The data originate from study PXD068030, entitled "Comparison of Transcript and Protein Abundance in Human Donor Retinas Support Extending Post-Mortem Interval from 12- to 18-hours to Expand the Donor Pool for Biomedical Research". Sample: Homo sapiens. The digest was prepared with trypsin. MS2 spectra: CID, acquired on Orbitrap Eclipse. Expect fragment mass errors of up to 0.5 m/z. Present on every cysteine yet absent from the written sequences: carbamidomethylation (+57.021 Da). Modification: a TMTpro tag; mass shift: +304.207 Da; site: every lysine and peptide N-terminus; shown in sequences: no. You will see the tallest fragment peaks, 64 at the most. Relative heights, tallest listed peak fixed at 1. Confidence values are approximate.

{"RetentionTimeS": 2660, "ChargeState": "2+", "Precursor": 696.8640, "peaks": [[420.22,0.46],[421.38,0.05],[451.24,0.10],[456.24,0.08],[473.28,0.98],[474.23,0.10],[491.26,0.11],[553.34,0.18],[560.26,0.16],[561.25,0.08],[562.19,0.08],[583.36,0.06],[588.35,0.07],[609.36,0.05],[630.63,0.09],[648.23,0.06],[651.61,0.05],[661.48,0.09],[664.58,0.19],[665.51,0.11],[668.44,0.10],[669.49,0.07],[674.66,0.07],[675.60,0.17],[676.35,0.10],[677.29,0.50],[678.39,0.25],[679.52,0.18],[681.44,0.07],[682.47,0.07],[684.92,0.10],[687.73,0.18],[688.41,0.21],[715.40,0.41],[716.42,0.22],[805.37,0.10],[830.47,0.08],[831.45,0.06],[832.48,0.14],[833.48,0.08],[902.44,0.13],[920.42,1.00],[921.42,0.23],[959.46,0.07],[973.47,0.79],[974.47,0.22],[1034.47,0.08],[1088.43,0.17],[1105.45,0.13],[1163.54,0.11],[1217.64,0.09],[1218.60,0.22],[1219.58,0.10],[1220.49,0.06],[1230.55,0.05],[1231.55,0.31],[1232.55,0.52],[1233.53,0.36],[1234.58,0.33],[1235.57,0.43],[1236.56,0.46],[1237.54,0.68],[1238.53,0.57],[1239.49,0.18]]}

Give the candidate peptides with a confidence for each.
DAWQDNALR
Conf.: 99%
Next best: none close

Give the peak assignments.
420.22 b1 | 421.38 b1 M+1 | 456.24 y4-NH3 | 473.28 y4 | 474.23 y4 M+1 | 491.26 b2 | 588.35 y5 | 677.29 b3 | 678.39 b3 M+1 | 687.73 precursor-H2O++ | 805.37 b4 | 902.44 y7 | 920.42 b5 | 921.42 b5 M+1 | 973.47 y8 | 974.47 y8 M+1 | 1034.47 b6 | 1088.43 b7-NH3 | 1105.45 b7 | 1218.60 b8 | 1219.58 b8 M+1

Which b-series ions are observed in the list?
b1, b2, b3, b4, b5, b6, b7 and b8.